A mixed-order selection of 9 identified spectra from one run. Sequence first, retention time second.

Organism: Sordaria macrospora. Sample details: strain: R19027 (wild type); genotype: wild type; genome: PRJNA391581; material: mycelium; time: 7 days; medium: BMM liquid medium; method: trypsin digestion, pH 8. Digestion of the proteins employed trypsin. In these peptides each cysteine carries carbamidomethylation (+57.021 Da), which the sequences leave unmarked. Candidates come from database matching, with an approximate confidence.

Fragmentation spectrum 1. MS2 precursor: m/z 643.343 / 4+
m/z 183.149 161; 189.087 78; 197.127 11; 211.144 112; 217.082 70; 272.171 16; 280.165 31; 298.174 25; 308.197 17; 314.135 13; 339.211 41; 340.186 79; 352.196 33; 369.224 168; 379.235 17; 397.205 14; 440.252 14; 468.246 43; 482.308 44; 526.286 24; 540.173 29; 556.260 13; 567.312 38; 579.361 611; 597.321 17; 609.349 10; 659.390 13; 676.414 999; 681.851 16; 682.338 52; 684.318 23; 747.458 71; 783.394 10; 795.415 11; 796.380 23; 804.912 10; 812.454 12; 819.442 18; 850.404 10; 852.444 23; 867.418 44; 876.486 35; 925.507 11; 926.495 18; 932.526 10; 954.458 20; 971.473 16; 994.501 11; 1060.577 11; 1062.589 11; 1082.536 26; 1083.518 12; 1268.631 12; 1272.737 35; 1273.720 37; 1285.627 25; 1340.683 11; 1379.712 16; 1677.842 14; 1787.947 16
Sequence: SEPLEGAVDNASKPISVEAPPLPPR 0.99
Fragment ions: 183.149 = int PL-CO, 189.087 = a2, 211.144 = int PL, 217.082 = b2, 272.171 = y2, 280.165 = int PIS-H2O, 298.174 = int PIS, 308.197 = int PPL, 314.135 = b3, 340.186 = int EPL, 352.196 = y3-NH3, 369.224 = y3, 379.235 = int APPL, 397.205 = int PLEG, 468.246 = int PLEGA, 482.308 = y4, 526.286 = int PISVE, 556.260 = b5, 567.312 = int PLEGAV, 579.361 = y5, 597.321 = int PISVEA, 659.390 = y6-NH3, 676.414 = y6, 684.318 = b7, 747.458 = y7, 783.394 = b8, 876.486 = y8, 1062.589 = y10, 1272.737 = y12, 1677.842 = b17-NH3, 1787.947 = y17
RT: 61.5 min

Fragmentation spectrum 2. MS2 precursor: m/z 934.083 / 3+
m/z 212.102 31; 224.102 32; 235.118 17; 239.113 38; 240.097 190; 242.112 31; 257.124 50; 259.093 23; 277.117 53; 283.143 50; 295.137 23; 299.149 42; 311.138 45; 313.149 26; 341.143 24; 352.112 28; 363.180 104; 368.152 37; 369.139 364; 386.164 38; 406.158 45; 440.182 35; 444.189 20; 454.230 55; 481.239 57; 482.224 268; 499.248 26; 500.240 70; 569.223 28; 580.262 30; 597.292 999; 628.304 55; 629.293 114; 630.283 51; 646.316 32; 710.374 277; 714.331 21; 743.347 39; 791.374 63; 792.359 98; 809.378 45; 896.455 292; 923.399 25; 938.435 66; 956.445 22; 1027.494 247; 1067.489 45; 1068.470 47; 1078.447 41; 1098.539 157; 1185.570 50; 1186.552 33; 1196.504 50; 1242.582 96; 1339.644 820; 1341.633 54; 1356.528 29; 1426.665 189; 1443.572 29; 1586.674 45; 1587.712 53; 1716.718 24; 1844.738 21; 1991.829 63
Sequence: QQELFYFEECSPGSAMWLPHGMR 0.99
Fragment ions: 235.118 = int PH, 239.113 = b2-H2O, 240.097 = b2-NH3, 242.112 = y4-NH3^2+, 257.124 = b2, 259.093 = int EE, 277.117 = int FE, 283.143 = int FY-CO, 299.149 = y5^2+, 311.138 = int FY, 313.149 = int PGSA, 363.180 = y3, 368.152 = b3-H2O, 369.139 = b3-NH3, 386.164 = b3, 406.158 = int FEE, 440.182 = int YFE, 444.189 = int PGSAM, 481.239 = b4-H2O, 482.224 = b4-NH3, 499.248 = b4, 500.240 = y4, 569.223 = int YFEE, 580.262 = y5-NH3, 597.292 = y5, 628.304 = b5-H2O, 629.293 = b5-NH3, 646.316 = b5, 710.374 = y6, 791.374 = b6-H2O, 792.359 = b6-NH3, 809.378 = b6, 896.455 = y7, 938.435 = b7-H2O, 956.445 = b7, 1027.494 = y8, 1067.489 = b8-H2O, 1068.470 = b8-NH3, 1098.539 = y9, 1185.570 = y10, 1196.504 = b9-H2O, 1242.582 = y11, 1339.644 = y12, 1426.665 = y13, 1443.572 = b11-H2O, 1991.829 = y17
RT: 80.0 min

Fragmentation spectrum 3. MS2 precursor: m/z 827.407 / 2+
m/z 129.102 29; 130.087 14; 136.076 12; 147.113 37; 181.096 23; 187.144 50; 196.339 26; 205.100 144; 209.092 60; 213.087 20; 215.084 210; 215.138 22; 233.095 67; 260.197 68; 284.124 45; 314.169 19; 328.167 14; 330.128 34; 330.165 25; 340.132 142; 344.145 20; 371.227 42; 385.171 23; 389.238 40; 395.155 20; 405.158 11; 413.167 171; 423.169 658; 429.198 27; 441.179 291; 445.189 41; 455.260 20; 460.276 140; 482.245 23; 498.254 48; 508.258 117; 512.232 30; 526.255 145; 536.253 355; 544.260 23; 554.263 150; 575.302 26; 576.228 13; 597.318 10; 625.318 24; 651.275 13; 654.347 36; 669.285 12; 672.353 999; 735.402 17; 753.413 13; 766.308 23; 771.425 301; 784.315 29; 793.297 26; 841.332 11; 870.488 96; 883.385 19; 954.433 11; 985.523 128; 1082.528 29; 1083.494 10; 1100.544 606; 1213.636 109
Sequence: (-17.03)-QPMTIDDVVPDAELK 0.99
Fragment ions: 129.102 = y1-H2O, 130.087 = y1-NH3, 147.113 = y1, 181.096 = a2, 187.144 = int TI-CO, 205.100 = int MT-CO, 209.092 = b2, 213.087 = int PD, 215.084 = int MT-H2O, 215.138 = int TI, 233.095 = int MT, 260.197 = y2, 284.124 = int PDA, 314.169 = int DVV, 330.128 = int DDV, 330.165 = int TID, 340.132 = b3, 344.145 = int IDD, 371.227 = y3-H2O, 389.238 = y3, 413.167 = int PDAE, 423.169 = b4-H2O, 429.198 = int DDVV, 441.179 = b4, 445.189 = int TIDD, 460.276 = y4, 536.253 = b5-H2O, 554.263 = b5, 575.302 = y5, 651.275 = b6-H2O, 654.347 = y6-H2O, 669.285 = b6, 672.353 = y6, 753.413 = y7-H2O, 766.308 = b7-H2O, 771.425 = y7, 784.315 = b7, 870.488 = y8, 883.385 = b8, 985.523 = y9, 1082.528 = y10-H2O, 1100.544 = y10, 1213.636 = y11
RT: 86.9 min

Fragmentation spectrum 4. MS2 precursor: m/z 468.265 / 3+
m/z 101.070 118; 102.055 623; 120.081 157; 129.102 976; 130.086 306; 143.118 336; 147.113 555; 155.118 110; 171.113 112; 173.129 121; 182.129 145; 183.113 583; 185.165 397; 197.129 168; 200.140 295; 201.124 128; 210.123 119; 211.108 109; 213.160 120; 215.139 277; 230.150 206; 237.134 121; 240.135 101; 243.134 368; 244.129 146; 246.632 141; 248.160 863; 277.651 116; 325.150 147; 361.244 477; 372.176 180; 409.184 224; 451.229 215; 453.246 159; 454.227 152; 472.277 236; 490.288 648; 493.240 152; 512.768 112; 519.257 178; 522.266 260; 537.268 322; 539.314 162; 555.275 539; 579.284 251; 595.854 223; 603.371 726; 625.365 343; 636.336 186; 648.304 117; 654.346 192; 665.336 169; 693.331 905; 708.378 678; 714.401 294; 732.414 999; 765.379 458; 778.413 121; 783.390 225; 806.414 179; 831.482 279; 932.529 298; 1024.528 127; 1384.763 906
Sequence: QVDKTVEIEITK 0.99
Fragment ions: 101.070 = a1, 102.055 = E immonium, 129.102 = y1-H2O, 130.086 = y1-NH3, 147.113 = y1, 173.129 = int TV-CO, 183.113 = int TV-H2O, 197.129 = int IT-H2O, 200.140 = a2, 201.124 = int TV, 210.123 = b2-H2O, 211.108 = b2-NH3, 215.139 = int IT, 230.150 = y2-H2O, 237.134 = y4-NH3^2+, 243.134 = int EI, 244.129 = int DK, 248.160 = y2, 277.651 = b5-H2O^2+, 325.150 = b3-H2O, 361.244 = y3, 372.176 = int EIE, 453.246 = b4-H2O, 454.227 = b4-NH3, 472.277 = y4-H2O, 490.288 = y4, 512.768 = b9-H2O^2+, 555.275 = b5-NH3, 603.371 = y5, 654.346 = b6-NH3, 714.401 = y6-H2O, 732.414 = y6, 783.390 = b7-NH3, 831.482 = y7, 932.529 = y8, 1024.528 = b9-H2O
RT: 29.3 min

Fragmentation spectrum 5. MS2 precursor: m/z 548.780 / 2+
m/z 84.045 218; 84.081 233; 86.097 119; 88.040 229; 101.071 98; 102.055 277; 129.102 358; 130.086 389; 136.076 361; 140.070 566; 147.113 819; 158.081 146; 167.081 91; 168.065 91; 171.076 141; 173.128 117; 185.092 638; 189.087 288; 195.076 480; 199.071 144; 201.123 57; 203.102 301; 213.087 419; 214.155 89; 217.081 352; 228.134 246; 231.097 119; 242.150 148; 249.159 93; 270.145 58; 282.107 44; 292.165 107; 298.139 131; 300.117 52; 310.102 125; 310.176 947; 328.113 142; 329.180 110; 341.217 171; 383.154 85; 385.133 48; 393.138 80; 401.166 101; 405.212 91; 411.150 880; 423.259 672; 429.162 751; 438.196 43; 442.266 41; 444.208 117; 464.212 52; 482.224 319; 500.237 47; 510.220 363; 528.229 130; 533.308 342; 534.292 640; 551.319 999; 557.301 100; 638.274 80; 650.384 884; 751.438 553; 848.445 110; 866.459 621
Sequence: ETDTVQLYK 0.99
Fragment ions: 84.045 = E-H2O immonium, 84.081 = K-NH3 immonium, 86.097 = L/I immonium, 88.040 = D immonium, 101.071 = Q immonium, 102.055 = a1, 129.102 = y1-H2O, 130.086 = y1-NH3, 136.076 = Y immonium, 147.113 = y1, 173.128 = int TV-CO, 189.087 = int TD-CO, 199.071 = int TD-H2O, 201.123 = int TV, 203.102 = a2, 213.087 = b2-H2O, 214.155 = int QL-CO, 217.081 = int TD, 228.134 = int VQ, 231.097 = b2, 242.150 = int QL, 292.165 = y2-H2O, 310.176 = y2, 328.113 = b3-H2O, 329.180 = int TVQ, 341.217 = int VQL, 405.212 = int QLY, 423.259 = y3, 429.162 = b4-H2O, 442.266 = int TVQL, 444.208 = int DTVQ, 528.229 = b5-H2O, 533.308 = y4-H2O, 534.292 = y4-NH3, 551.319 = y4, 650.384 = y5, 751.438 = y6, 848.445 = y7-H2O, 866.459 = y7
RT: 25.8 min

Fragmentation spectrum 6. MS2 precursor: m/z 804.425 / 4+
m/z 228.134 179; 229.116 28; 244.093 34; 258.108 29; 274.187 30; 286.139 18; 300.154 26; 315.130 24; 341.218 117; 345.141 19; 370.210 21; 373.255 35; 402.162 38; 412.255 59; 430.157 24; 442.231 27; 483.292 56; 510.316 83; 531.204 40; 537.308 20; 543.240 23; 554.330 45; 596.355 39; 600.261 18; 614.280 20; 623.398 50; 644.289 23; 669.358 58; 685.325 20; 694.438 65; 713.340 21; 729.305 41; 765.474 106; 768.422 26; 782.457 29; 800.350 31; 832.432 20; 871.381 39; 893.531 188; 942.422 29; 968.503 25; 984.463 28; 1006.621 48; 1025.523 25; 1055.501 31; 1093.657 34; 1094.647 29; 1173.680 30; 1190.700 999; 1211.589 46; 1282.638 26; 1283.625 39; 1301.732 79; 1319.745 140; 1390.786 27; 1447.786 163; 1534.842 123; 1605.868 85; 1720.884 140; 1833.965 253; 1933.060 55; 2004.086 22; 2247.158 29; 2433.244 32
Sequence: NIIAAADLGEGADAVIDASGAEPSIQAALHVVR 0.99
Fragment ions: 228.134 = b2, 229.116 = int DL, 244.093 = int GEG, 258.108 = int AAD, 274.187 = y2, 286.139 = int DLG, 300.154 = int ADL, 315.130 = int GEGA, 341.218 = b3, 345.141 = int SGAE, 373.255 = y3, 412.255 = b4, 483.292 = b5, 510.316 = y4, 537.308 = b6-NH3, 554.330 = b6, 623.398 = y5, 669.358 = b7, 694.438 = y6, 765.474 = y7, 893.531 = y8, 968.503 = b10, 1006.621 = y9, 1025.523 = b11, 1093.657 = y10, 1173.680 = y11-NH3, 1190.700 = y11, 1211.589 = b13, 1282.638 = b14, 1301.732 = y12-H2O, 1319.745 = y12, 1390.786 = y13, 1447.786 = y14, 1534.842 = y15, 1605.868 = y16, 1720.884 = y17, 1833.965 = y18, 1933.060 = y19, 2004.086 = y20, 2247.158 = y23, 2433.244 = y25
RT: 90.7 min

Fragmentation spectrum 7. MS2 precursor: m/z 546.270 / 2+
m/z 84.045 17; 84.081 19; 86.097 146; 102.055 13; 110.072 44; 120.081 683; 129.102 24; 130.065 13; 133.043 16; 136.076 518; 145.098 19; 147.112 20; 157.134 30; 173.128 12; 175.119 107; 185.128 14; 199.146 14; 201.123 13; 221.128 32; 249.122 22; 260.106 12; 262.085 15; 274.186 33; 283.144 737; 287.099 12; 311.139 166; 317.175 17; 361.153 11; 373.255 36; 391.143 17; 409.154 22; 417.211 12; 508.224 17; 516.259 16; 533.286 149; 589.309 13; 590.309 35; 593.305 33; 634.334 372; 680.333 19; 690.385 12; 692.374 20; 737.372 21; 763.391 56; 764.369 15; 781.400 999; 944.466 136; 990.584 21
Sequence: FYFTCVVR 0.99
Fragment ions: 120.081 = F immonium, 133.043 = C(cam) immonium, 136.076 = Y immonium, 175.119 = y1, 199.146 = int VV, 221.128 = int FT-CO, 249.122 = int FT, 260.106 = int CV, 262.085 = int TC, 274.186 = y2, 283.144 = a2, 311.139 = b2, 361.153 = int TCV, 373.255 = y3, 391.143 = int FTC-H2O, 409.154 = int FTC, 508.224 = int FTCV, 516.259 = y4-NH3, 533.286 = y4, 634.334 = y5, 763.391 = y6-H2O, 764.369 = y6-NH3, 781.400 = y6, 944.466 = y7
RT: 53.0 min

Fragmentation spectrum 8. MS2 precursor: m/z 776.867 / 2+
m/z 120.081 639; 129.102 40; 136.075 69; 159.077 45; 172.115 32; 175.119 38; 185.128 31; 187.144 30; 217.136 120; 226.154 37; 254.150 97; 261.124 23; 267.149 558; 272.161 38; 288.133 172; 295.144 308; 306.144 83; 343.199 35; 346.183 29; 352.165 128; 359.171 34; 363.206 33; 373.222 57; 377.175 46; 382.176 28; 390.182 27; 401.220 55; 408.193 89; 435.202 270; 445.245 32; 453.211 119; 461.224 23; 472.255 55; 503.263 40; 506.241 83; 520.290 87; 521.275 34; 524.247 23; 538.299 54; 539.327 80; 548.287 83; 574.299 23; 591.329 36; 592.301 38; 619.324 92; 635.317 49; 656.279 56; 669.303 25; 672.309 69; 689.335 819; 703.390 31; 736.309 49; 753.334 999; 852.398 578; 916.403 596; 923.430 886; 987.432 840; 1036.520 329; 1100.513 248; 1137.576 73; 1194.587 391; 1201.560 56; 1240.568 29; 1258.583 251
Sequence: FFGTIAYPYM(+15.99)NGR 0.99
Fragment ions: 120.081 = F immonium, 136.075 = Y immonium, 159.077 = int GT, 175.119 = y1, 185.128 = int IA, 254.150 = int GTI-H2O, 261.124 = int YP, 267.149 = a2, 272.161 = int GTI, 288.133 = int FGT-H2O, 295.144 = b2, 306.144 = int FGT, 343.199 = int GTIA, 346.183 = y3, 352.165 = b3, 377.175 = y6^2+, 435.202 = b4-H2O, 445.245 = int IAYP, 453.211 = b4, 548.287 = b5-H2O, 619.324 = b6-H2O, 656.279 = y5, 689.335 = y6-CH4SO, 736.309 = y6-NH3, 753.334 = y6, 852.398 = y7-CH4SO, 916.403 = y7, 923.430 = y8-CH4SO, 987.432 = y8, 1036.520 = y9-CH4SO, 1100.513 = y9, 1194.587 = y11-CH4SO, 1201.560 = y10, 1240.568 = y11-H2O, 1258.583 = y11
RT: 59.0 min

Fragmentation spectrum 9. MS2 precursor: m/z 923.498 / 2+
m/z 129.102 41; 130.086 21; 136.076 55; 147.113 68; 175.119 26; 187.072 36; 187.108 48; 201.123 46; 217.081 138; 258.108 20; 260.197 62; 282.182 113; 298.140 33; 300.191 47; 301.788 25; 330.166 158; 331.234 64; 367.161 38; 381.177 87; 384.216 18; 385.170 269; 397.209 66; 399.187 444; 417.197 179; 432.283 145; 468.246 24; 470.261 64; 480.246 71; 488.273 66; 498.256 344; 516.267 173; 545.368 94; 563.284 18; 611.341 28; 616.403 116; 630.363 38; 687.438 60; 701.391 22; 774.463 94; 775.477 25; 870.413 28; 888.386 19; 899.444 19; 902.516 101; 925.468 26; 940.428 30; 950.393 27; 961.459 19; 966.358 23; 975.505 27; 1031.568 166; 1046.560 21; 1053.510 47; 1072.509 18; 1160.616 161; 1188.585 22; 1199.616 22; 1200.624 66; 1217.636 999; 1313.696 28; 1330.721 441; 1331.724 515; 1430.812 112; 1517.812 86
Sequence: TDLSVIGEEQSAALTALK 0.99
Fragment ions: 129.102 = y1-H2O, 130.086 = y1-NH3, 147.113 = y1, 187.072 = int GE, 187.108 = int SV, 201.123 = int LS, 217.081 = b2, 258.108 = int EQ, 260.197 = y2, 282.182 = int LSV-H2O, 300.191 = int LSV, 330.166 = b3, 331.234 = y3, 399.187 = b4-H2O, 417.197 = b4, 432.283 = y4, 488.273 = a5, 498.256 = b5-H2O, 516.267 = b5, 545.368 = y5, 611.341 = b6-H2O, 616.403 = y6, 687.438 = y7, 774.463 = y8, 1031.568 = y10, 1072.509 = b10, 1160.616 = y11, 1199.616 = y12-H2O, 1200.624 = y12-NH3, 1217.636 = y12, 1313.696 = y13-NH3, 1330.721 = y13, 1331.724 = y13 iso1
RT: 72.4 min